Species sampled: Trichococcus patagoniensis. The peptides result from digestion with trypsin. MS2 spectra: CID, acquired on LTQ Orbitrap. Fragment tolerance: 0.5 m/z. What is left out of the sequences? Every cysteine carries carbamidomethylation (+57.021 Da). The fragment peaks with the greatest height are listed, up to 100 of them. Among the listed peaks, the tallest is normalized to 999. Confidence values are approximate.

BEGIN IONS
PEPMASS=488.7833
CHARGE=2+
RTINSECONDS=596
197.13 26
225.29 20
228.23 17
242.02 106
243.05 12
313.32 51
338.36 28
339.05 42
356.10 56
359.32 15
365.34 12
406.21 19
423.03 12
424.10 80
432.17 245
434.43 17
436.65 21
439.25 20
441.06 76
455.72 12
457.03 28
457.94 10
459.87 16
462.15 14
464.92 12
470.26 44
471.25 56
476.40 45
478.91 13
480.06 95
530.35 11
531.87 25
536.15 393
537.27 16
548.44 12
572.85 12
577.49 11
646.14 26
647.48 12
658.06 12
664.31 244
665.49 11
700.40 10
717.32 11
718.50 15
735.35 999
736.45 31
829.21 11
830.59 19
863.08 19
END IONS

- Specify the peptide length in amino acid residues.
  8 residues.

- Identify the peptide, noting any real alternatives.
  LKAQPTYR
ID confidence: very strong, 99%

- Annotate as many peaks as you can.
  225.29 b2-NH3, 242.02 b2, 313.32 b3, 338.36 y2, 424.10 b4-NH3, 432.17 y7++, 441.06 b4, 480.06 precursor-H2O++, 536.15 y4, 537.27 y4 13C, 664.31 y5, 665.49 y5 13C, 735.35 y6, 736.45 y6 13C

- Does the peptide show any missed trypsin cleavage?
  1: after K2.